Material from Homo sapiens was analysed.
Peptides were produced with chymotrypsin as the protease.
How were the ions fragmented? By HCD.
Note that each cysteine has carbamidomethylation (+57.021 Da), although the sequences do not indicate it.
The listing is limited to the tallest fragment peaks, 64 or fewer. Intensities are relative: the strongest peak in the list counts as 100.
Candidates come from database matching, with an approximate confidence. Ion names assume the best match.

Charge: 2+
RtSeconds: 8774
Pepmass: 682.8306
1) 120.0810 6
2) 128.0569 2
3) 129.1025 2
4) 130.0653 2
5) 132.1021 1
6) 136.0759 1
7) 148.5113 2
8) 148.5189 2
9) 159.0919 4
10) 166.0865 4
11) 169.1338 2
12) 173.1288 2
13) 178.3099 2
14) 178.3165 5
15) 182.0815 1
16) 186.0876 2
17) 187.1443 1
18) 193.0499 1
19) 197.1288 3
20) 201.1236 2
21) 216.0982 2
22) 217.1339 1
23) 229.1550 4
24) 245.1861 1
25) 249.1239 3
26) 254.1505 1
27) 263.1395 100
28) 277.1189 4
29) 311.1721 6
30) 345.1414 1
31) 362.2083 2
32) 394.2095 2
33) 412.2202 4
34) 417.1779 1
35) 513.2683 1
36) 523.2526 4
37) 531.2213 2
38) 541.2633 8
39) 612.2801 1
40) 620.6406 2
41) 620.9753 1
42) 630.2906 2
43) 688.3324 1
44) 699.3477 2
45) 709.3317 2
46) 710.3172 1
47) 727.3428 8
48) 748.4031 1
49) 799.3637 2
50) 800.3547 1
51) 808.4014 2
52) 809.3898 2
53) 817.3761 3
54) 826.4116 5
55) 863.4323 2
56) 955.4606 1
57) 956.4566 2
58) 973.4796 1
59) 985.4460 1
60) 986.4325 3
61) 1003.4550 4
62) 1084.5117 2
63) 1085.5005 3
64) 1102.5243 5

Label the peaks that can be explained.
166.0865 y1 +F, 263.1395 y2 +P, 362.2083 y3 +V, 277.1189 b2 +FE, 688.3324 b6, 817.3761 b7 +E, 1003.4550 b8 +W, 1102.5243 b9 +V, 973.4796 y8-H2O, 799.3637 b7-H2O, 800.3547 b7-NH3, 985.4460 b8-H2O, 986.4325 b8-NH3, 1084.5117 b9-H2O, 1085.5005 b9-NH3, 249.1239 a2, 169.1338 int PV-CO, 197.1288 int PV, 216.0982 int NT, 311.1721 int PVN, 345.1414 int NTE, 412.2202 int PVNT, 417.1779 int TEW, 531.2213 int NTEW, 541.2633 int PVNTE, 727.3428 int PVNTEW, 120.0810 immonium F, 159.0919 immonium W

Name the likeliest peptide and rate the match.
FEPVNTEWVPF
Probability correct: 99%

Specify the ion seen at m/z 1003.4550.
For m/z 1003.4550, the assignment is b8: the first 8 residues (FEPVNTEW), charge 1+.

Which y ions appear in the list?
y1, y2 and y3.

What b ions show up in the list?
b2, b6, b7, b8 and b9.

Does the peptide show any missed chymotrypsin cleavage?
Yes, 2; the enzyme did not cut after F1 and W8.